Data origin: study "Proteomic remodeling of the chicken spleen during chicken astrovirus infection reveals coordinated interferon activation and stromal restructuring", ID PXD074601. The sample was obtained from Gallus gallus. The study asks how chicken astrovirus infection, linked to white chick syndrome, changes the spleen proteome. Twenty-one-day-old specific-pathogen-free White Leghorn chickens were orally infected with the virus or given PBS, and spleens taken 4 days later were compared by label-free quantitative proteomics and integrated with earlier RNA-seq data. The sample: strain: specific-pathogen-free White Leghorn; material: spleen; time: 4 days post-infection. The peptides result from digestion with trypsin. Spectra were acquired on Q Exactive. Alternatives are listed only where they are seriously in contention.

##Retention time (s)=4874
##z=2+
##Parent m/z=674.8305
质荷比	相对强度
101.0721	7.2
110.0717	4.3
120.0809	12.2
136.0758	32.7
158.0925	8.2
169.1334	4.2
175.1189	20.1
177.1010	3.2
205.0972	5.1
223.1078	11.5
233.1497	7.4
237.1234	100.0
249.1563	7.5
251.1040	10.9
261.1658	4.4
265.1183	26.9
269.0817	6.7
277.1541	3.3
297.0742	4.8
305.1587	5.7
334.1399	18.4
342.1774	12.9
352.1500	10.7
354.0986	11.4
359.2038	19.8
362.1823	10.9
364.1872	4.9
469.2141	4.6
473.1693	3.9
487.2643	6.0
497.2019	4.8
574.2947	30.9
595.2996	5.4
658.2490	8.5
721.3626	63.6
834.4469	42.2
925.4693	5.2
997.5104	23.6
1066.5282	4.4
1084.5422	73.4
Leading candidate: TYSYLFSQPSR, very strong, 99%
Modifications: none
Elemental formula: C62H89N15O19
Error: +0.4 ppm
Explained intensity: 84%
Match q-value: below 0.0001
From protein: Carboxylic ester hydrolase (CEL, A0A8V1ALS7)
Taxon: Gallus gallus
Neutral mass: 1347.646 Da
Order not fixed by the main ion series: T1-Y2, P9-S10
Marked peaks: 237.1234 = a2, 1084.5422 = y9, 721.3626 = y6, 834.4469 = y7, 136.0758 = imm Y, 574.2947 = y5, 265.1183 = b2, 997.5104 = y8, 175.1189 = y1, 359.2038 = y3, 334.1399 = b3-H2O, 342.1774 = y3-NH3, 120.0809 = imm F, 223.1078 = internal YS-CO, 251.1040 = internal YS, 352.1500 = b3, 158.0925 = y1-NH3, 101.0721 = imm Q, 487.2643 = y4, 364.1872 = internal SYL, 497.2019 = b4-H2O, 1066.5282 = y9-H2O, 277.1541 = internal YL